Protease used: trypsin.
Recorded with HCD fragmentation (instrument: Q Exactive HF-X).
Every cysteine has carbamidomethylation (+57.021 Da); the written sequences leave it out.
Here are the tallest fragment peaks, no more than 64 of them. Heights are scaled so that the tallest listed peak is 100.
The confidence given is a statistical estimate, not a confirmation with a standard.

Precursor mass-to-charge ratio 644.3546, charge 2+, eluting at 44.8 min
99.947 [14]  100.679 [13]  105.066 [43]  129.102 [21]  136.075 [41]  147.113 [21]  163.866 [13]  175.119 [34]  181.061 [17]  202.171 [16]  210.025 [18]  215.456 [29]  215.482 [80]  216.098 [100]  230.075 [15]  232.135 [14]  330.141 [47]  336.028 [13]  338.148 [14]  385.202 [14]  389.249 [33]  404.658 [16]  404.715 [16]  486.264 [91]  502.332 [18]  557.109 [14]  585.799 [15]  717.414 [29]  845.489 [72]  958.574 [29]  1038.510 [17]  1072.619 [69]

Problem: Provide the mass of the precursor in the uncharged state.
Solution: Subtract 1.00728 from the m/z and multiply the result by 2: 1286.695 Da.

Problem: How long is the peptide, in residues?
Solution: Residues: 11.

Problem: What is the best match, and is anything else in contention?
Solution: SQNLQNTITLR [0.99]

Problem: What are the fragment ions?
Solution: 175.119 y1, 216.098 b2, 330.141 b3, 389.249 y3, 502.332 y4, 717.414 y6, 845.489 y7, 958.574 y8, 1072.619 y9

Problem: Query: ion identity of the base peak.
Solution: Peak m/z 216.098 -> b2: the first 2 residues (SQ), charge 1+.